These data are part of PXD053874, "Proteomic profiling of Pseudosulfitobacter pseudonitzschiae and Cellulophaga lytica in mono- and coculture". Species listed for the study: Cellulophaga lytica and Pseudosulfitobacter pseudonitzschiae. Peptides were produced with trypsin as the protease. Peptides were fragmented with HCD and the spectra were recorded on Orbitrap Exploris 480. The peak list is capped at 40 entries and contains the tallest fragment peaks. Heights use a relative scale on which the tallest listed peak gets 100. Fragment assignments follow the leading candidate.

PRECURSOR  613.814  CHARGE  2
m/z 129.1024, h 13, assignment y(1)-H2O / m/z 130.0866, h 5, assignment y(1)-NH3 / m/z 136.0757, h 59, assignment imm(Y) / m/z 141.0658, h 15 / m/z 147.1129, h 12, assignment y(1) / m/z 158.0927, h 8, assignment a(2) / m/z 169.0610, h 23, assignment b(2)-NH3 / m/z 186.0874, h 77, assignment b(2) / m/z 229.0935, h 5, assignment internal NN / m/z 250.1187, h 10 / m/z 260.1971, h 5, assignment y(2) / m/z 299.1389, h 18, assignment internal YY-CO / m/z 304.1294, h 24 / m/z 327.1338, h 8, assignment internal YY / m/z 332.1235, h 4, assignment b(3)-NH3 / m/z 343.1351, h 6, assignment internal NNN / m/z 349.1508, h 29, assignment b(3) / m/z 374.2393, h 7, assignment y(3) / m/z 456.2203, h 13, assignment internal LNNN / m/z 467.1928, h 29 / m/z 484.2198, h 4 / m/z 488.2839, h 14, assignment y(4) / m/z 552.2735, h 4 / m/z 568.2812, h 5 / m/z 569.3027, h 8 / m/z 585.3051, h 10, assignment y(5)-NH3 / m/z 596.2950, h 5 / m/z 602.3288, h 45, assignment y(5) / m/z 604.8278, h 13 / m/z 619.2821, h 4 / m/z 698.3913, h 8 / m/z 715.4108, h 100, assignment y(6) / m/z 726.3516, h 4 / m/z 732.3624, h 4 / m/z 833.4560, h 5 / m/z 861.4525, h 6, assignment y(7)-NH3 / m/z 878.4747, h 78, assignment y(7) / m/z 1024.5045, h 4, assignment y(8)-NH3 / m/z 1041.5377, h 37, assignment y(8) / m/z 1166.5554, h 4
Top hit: ANYYLNNNIK
Est. probability: 99%
Modifications: none | Theoretical neutral mass: 1225.6091 Da | Backbone bonds with an ion: 8 of 9 | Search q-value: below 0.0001 | Order not shown by the fragments: A1-N2